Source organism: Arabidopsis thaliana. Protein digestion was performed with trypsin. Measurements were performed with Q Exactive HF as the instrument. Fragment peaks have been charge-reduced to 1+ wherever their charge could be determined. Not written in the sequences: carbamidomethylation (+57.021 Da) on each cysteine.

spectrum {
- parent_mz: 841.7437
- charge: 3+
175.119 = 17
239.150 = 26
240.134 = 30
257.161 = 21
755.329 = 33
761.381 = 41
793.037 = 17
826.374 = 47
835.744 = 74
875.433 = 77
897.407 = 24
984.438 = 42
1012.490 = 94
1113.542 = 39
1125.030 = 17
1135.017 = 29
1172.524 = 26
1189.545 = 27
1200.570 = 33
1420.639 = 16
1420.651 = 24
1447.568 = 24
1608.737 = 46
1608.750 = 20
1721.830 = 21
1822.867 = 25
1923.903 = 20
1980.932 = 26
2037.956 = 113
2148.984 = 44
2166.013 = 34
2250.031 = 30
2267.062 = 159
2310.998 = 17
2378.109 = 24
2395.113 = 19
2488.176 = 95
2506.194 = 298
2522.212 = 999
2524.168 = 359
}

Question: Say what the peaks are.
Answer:
| m/z | ion |
|---|---|
| 175.119 | y1 +R |
| 761.381 | y7 |
| 875.433 | y8 +N |
| 1012.490 | y9 +H |
| 1113.542 | y10 +T |
| 1200.570 | y11 +S |
| 1420.651 | y13 +GY |
| 1608.737 | y15 +ST |
| 1721.830 | y16 +L |
| 1822.867 | y17 +T |
| 1923.903 | y18 +T |
| 1980.932 | y19 +G |
| 2037.956 | y20 +G |
| 2166.013 | y21 +Q |
| 2267.062 | y22 +T |
| 2395.113 | y23 +Q |
| 257.161 | b2 +KQ |
| 2148.984 | b21 |
| 2250.031 | y22-NH3 |
| 1125.030 | y22-H2O^2+ |
| 2378.109 | y23-NH3 |
| 1189.545 | y23-NH3^2+ |
| 239.150 | b2-H2O |
| 240.134 | b2-NH3 |
| 835.744 | precursor-H2O^3+ |

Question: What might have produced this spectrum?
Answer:
  KQTQGGTTLSTGYSTHNNANSSLR (almost certain)

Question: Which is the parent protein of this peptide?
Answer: Dual specificity protein kinase YAK1 homolog (YAK1, Q8RWH3), residues 724 to 747 (shared; other genes: 1).

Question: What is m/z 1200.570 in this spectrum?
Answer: The identity of the m/z 1200.570 peak is y11: the last 11 residues (STHNNANSSLR), charge 1+.